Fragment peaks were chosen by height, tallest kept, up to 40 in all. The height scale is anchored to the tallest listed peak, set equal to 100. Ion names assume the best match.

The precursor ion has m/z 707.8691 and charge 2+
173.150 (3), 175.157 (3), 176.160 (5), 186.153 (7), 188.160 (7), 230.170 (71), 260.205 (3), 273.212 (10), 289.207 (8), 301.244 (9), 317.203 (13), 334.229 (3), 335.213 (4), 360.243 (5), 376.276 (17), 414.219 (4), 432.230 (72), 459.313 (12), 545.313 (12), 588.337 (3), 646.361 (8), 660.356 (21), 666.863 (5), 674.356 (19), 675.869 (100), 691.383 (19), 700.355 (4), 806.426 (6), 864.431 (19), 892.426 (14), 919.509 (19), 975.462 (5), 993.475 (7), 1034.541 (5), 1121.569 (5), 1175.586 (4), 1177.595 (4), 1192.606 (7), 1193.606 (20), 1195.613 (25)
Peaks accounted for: 376.276 (y1); 317.203 (b1); 432.230 (b2); 545.313 (b3); 674.356 (b4); 892.426 (b5); 459.313 (y2-CH4SO); 806.426 (y4-CH4SO); 919.509 (y5-CH4SO); 1034.541 (y6-CH4SO); 414.219 (b2-H2O); 975.462 (b6-CH4SO); 289.207 (a1); 646.361 (a4); 864.431 (a5); 675.869 (prec-CH4SO(2+)); 230.170 (tag ion)
Call: (+229.16)-SDLEW(+31.99)M(+15.99)K(+229.16), probability 90%
Modifications: a TMT 6/10/11-plex tag on the N-terminus, dioxidation on W5, oxidation on M6 and a TMT 6/10/11-plex tag on K7; Precursor mass error: +1.5 ppm; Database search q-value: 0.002; Protein: Nebulin (Neb, A0A571BF58); Protein positions: 4353-4359

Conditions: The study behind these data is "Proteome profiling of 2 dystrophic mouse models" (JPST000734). The sample analysed here came from Mus musculus. Sample details: strain: C57BL/6 background; material: tibialis anterior muscle; health: mixed: healthy and Duchenne muscular dystrophy models; time: 16 weeks of age; multiplexed genotypes: wild type, mdx, mdx52 (3 mice each); fraction: IEF fraction 38. enzyme=trypsin. The peptide ions were fragmented by HCD; the mass spectrometer was Q Exactive.